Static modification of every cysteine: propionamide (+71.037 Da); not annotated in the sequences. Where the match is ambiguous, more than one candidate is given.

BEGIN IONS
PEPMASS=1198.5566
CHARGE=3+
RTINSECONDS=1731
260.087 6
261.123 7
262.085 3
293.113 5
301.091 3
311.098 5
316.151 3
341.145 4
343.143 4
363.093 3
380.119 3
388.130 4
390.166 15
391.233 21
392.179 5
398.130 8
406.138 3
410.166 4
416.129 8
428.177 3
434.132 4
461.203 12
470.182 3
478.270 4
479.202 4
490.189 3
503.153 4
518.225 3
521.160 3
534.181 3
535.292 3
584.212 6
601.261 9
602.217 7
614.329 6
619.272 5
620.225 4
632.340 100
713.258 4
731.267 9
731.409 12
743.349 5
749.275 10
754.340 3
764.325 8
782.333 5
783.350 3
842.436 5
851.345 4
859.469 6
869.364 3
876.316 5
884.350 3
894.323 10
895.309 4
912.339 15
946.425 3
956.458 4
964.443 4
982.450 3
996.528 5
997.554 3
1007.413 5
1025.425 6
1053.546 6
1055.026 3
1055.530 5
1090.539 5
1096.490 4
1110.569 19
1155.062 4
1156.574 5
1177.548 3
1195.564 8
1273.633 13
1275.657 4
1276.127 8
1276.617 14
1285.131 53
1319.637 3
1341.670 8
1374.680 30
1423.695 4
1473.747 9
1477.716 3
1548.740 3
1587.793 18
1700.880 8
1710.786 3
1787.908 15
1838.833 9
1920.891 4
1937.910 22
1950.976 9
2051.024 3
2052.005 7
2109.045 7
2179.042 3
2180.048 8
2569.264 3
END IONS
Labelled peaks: 391.233 (y3) | 478.270 (y4) | 535.292 (y5) | 632.340 (y6) | 731.409 (y7) | 859.469 (y8) | 996.528 (y9) | 1053.546 (y10) | 1110.569 (y11) | 1273.633 (y12) | 1374.680 (y13) | 1473.747 (y14) | 1587.793 (y15) | 1700.880 (y16) | 1787.908 (y17) | 1950.976 (y18) | 2052.005 (y19) | 2109.045 (y20) | 1055.026 (y20^2+) | 1090.539 (y21^2+) | 1155.062 (y22^2+) | 2569.264 (y24) | 1285.131 (y24^2+) | 1341.670 (y25^2+) | 260.087 (b3) | 434.132 (b4) | 521.160 (b5) | 749.275 (b7) | 912.339 (b8) | 1025.425 (b9) | 614.329 (y6-H2O) | 842.436 (y8-NH3) | 1276.127 (y24-H2O^2+) | 1276.617 (y24-NH3^2+) | 416.129 (b4-H2O) | 503.153 (b5-H2O) | 602.217 (b6-H2O) | 731.267 (b7-H2O) | 894.323 (b8-H2O) | 1007.413 (b9-H2O) | 406.138 (a4) | 884.350 (a8) | 261.123 (internal PY) | 262.085 (internal SC) | 293.113 (internal EY) | 316.151 (internal SVE) | 390.166 (internal PYE) | 392.179 (internal VEY) | 461.203 (internal PYEA) | 518.225 (internal PYEAG) | 619.272 (internal PYEAGT) | 1055.530 (y20^2+ M+1)
Peptide call: DGSCSVEYIPYEAGTYSLNVTYGGHQVPGSPFK (prob. 0.99)
Formula: C161H233N39O53S
Calculated monoisotopic mass: 3592.6457 Da
Cleavages seen: 26 of 32
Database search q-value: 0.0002
Protein's organism: Homo sapiens
Precursor neutral mass: 3592.648 Da

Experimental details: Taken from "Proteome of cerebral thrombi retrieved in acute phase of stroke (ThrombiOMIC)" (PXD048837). Sample source (organism): Homo sapiens. The sample: material: cerebral thrombus; clinical group: acute ischemic stroke with large vessel occlusion; treatment: mechanical thrombectomy; extract: gel portion 130-40 kDa, in-gel tryptic digest. Digestion of the proteins employed trypsin. Fragmentation by HCD; spectra measured on Q Exactive.